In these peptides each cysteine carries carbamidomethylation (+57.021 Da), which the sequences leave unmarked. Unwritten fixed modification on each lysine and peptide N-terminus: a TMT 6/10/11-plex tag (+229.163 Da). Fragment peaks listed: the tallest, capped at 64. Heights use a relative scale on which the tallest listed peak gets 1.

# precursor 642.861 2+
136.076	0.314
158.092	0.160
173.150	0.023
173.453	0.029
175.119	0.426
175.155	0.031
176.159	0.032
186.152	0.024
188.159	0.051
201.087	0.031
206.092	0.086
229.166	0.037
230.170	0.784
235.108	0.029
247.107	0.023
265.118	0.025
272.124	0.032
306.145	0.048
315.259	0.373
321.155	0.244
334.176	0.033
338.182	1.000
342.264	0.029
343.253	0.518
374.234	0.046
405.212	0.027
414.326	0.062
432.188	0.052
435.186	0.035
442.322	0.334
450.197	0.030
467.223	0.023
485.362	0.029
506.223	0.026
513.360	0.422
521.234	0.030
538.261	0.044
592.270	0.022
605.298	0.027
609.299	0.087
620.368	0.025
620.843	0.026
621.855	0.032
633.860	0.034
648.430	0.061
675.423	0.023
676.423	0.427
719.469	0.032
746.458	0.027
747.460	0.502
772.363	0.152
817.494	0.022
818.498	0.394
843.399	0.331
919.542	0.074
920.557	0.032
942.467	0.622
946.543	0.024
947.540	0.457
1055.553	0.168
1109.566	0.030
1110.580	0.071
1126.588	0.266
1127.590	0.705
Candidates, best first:
1. IVAYAAEYR (confidence 99%)
Elemental formula: C57[13C]4H94N13[15N]O16
Backbone bonds with an ion: 8 of 8
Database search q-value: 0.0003
Assignments:
136.076	0.314 "Y immonium"
158.092	0.160 "y1-NH3"
173.150	0.023 "unknown"
173.453	0.029 "unknown"
175.119	0.426 "y1"
175.155	0.031 "unknown"
176.159	0.032 "unknown"
186.152	0.024 "unknown"
188.159	0.051 "unknown"
201.087	0.031 "internal-AE"
206.092	0.086 "unknown"
229.166	0.037 "unknown"
230.170	0.784 "intact tag"
235.108	0.029 "internal-AY"
247.107	0.023 "unknown"
265.118	0.025 "unknown"
272.124	0.032 "internal-AAE"
306.145	0.048 "internal-AYA"
315.259	0.373 "a1"
321.155	0.244 "y2-NH3"
334.176	0.033 "internal-VAY"
338.182	1.000 "y2"
342.264	0.029 "unknown"
343.253	0.518 "b1"
374.234	0.046 "unknown"
405.212	0.027 "internal-VAYA"
414.326	0.062 "a2"
432.188	0.052 "unknown"
435.186	0.035 "internal-YAAE"
442.322	0.334 "b2"
450.197	0.030 "y3-NH3"
467.223	0.023 "y3"
485.362	0.029 "a3"
506.223	0.026 "unknown"
513.360	0.422 "b3"
521.234	0.030 "y4-NH3"
538.261	0.044 "y4"
592.270	0.022 "y5-NH3"
605.298	0.027 "unknown"
609.299	0.087 "y5"
620.368	0.025 "unknown"
620.843	0.026 "unknown"
621.855	0.032 "unknown"
633.860	0.034 "precursor-H2O++"
648.430	0.061 "a4"
675.423	0.023 "unknown"
676.423	0.427 "b4"
719.469	0.032 "a5"
746.458	0.027 "unknown"
747.460	0.502 "b5"
772.363	0.152 "y6"
817.494	0.022 "unknown"
818.498	0.394 "b6"
843.399	0.331 "y7"
919.542	0.074 "a7"
920.557	0.032 "unknown"
942.467	0.622 "y8"
946.543	0.024 "unknown"
947.540	0.457 "b7"
1055.553	0.168 "unknown"
1109.566	0.030 "unknown"
1110.580	0.071 "unknown"
1126.588	0.266 "unknown"
1127.590	0.705 "unknown"

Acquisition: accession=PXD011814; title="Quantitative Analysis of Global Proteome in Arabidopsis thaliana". This one is from Arabidopsis thaliana. Sample conditions: material: seedling. Peptides were generated by digestion with trypsin. MS/MS on Q Exactive, fragmentation by HCD.